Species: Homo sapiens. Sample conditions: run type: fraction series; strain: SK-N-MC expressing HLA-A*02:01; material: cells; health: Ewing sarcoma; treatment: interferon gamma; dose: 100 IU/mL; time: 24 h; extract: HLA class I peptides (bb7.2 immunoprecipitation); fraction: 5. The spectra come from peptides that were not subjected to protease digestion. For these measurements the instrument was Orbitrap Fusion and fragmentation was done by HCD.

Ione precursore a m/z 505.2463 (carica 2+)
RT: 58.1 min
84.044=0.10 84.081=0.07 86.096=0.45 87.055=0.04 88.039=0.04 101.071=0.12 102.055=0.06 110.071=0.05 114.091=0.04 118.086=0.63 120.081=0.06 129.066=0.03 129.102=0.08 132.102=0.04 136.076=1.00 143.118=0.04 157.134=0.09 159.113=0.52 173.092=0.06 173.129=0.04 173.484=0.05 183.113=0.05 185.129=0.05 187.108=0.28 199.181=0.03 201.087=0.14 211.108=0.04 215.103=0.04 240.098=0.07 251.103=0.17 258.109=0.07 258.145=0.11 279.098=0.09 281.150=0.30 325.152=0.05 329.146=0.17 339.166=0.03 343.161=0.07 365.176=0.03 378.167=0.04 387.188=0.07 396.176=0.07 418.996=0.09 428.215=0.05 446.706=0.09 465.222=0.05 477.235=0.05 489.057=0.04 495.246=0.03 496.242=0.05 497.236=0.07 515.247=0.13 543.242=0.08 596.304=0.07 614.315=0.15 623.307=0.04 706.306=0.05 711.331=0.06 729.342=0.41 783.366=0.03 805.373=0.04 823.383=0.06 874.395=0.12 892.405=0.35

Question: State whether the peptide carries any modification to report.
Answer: No modification to report.

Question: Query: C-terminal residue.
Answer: Valine (V).

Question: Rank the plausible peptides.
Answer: SVAEQVDYV - 99%

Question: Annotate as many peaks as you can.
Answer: 136.076 imm Y; 118.086 y1; 159.113 a2; 729.342 b7; 892.405 b8; 281.150 y2; 187.108 b2; 251.103 DY-CO internal; 329.146 AEQ internal; 614.315 b6; 201.087 AE internal; 515.247 b5; 101.071 imm Q; 874.395 b8-H2O; 258.145 b3; 84.044 imm E-H2O; 279.098 DY internal; 343.161 QVD internal; 240.098 EQ-H2O internal; 387.188 b4; 596.304 b6-H2O; 396.176 y3; 497.236 b5-H2O; 258.109 EQ internal; 711.331 b7-H2O; 823.383 y7; 102.055 imm E; 173.092 AE-CO internal; 428.215 VAEQ internal; 477.235 y4-H2O; 496.242 precursor-H2O 2+; 215.103 VD internal; 88.039 imm D; 378.167 y3-H2O; 805.373 y7-H2O; 623.307 y5; 495.246 y4

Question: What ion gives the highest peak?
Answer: m/z 136.076 is imm Y: the immonium ion of tyrosine.

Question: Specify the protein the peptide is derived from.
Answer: Serine/threonine-protein kinase SMG1 (SMG1, Q96Q15), residues 3632 to 3640.